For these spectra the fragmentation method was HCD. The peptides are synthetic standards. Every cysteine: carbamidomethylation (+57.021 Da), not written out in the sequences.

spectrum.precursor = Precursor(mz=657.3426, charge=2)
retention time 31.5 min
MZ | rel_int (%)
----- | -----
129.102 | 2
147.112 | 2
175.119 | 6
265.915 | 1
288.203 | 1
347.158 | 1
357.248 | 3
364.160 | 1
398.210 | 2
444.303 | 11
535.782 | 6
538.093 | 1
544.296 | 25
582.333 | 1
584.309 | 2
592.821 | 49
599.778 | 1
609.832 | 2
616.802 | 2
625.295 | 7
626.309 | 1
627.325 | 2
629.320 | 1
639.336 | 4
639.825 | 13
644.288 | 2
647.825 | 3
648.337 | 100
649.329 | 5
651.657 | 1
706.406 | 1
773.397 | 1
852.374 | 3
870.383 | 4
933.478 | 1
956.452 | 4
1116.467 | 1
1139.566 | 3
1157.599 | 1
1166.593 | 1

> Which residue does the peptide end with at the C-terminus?
Arginine (R).

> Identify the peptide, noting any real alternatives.
EPHMLFDRIR
Reliability: 0.99

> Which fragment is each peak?
648.337 is parent-H2O²⁺ | 592.821 is y9²⁺ | 544.296 is y8²⁺ | 444.303 is y3 | 175.119 is y1 | 535.782 is y8-NH3²⁺ | 870.383 is b7 | 852.374 is b7-H2O | 1139.566 is b9 | 584.309 is y9-NH3²⁺ | 364.160 is b3 | 288.203 is y2 | 626.309 is internal PHMLF

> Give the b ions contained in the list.
b3, b7 and b9.